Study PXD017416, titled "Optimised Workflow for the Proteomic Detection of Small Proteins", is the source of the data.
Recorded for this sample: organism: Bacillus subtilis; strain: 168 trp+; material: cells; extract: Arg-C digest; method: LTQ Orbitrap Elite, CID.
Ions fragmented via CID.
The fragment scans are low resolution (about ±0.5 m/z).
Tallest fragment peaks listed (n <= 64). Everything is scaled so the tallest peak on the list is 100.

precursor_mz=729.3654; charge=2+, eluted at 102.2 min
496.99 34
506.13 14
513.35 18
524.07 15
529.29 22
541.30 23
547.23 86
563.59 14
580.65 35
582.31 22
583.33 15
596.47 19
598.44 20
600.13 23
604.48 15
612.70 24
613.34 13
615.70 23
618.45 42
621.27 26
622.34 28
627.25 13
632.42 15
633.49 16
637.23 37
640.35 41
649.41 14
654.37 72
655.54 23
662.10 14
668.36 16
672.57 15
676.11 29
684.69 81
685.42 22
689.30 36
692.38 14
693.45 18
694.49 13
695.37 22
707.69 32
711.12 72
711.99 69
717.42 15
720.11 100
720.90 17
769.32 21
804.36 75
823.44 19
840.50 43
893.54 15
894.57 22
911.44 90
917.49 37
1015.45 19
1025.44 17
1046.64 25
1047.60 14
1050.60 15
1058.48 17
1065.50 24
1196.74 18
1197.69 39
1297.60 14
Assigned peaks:
| m/z | ion |
|---|---|
| 547.23 | y6+ |
| 618.45 | y7+ +A |
| 689.30 | y8+ +A |
| 804.36 | y9+ +D |
| 917.49 | y10+ +L |
| 541.30 | b5+ |
| 654.37 | b6+ +L |
| 769.32 | b7+ +D |
| 840.50 | b8+ +A |
| 911.44 | b9+ +A |
| 1025.44 | b10+ +N |
| 1297.60 | b13+ +NTG |
| 529.29 | y6-H2O+ |
| 823.44 | b8-NH3+ |
| 893.54 | b9-H2O+ |
| 513.35 | a5+ |
| 720.11 | precursor-H2O++ |
| 655.54 | b6+ 13C |
Peptide call: LANEILDAANNTGAA
ID confidence: almost certain, 99%
Intensity explained: 40% | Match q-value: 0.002 | Residues whose order the peaks leave open: L1-I5, N11-G13